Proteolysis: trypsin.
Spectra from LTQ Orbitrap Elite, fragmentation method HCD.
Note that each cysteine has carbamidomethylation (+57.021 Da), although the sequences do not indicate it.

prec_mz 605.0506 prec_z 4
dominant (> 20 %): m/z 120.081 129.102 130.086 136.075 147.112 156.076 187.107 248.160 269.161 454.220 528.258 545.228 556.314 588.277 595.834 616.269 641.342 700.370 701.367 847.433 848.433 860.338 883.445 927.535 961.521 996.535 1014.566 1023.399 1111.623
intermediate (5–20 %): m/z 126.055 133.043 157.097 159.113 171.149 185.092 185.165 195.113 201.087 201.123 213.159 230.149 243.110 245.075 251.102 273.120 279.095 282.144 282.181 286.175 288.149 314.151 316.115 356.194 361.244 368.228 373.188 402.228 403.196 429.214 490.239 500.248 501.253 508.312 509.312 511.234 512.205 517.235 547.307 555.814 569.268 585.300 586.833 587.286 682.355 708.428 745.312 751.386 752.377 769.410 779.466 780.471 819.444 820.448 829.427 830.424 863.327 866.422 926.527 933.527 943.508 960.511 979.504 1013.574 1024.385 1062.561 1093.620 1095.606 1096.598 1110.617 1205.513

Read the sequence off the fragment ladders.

Since the precursor at m/z 605.0506 has charge 4+, its neutral mass is 2416.173 Da.

Here is the y series, read from the C-terminus and starting from water plus a proton (19.018):
y1 156.076: +137.058 = H
y2 269.161: +113.085 = L/I
y3 368.228: +99.067 = V
y4 528.258: +160.030 = C(+57.02)
y5 641.342: +113.084 = L/I
y6 769.410: +128.068 = Q
y7 883.445: +114.035 = N
y8 996.535: +113.090 = L/I
y9 1095.606: +99.071 = V
Gap from the last y ion to MH+: 1321.57 = residues not identified by this step

b ladder, read from the N-terminal end, beginning with a proton (1.007):
b2 288.149: +287.142 = possibly M + R, or T + W
b4 545.228: +257.079 = possibly C(+57.02) + P
b5 616.269: +71.041 = A
b6 745.312: +129.043 = E
b7 860.338: +115.026 = D
b8 1023.399: +163.061 = Y

Joining the ladders at b 1023.399 and y 1095.606: 299.18 = possibly L/I + W

That gives [287.142][257.079]AEDY[299.18]VLNQLCVLH; these steps do not settle the rest. Mass does not tell L from I, so L stands for either.

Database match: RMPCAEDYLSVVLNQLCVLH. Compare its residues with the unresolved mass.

The gap of 287.142 is RM, calculated 287.142.
The gap of 257.079 is PC(+57.02), calculated 257.083.
The gap of 299.18 is LSV, calculated 299.185.
Calculated mass 2416.170 Da; observed 2416.173 Da.

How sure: 0.99
Ions assigned: 156.08 -> y1, 269.16 -> y2, 368.23 -> y3, 528.26 -> y4, 641.34 -> y5, 769.41 -> y6, 883.45 -> y7, 996.54 -> y8, 1095.61 -> y9, 288.15 -> b2, 545.23 -> b4, 273.12 -> b4(2+), 616.27 -> b5, 745.31 -> b6, 860.34 -> b7, 1023.40 -> b8, 512.21 -> b8(2+), 752.38 -> y6-17, 866.42 -> y7-17, 979.50 -> y8-17, 1205.51 -> b10-18, 517.24 -> a4, 588.28 -> a5, 286.18 -> internal-SVV, 316.12 -> internal-AED, 356.19 -> internal-LNQ, 373.19 -> internal-LCV, 133.04 -> Imm-C(cam), 136.08 -> Imm-Y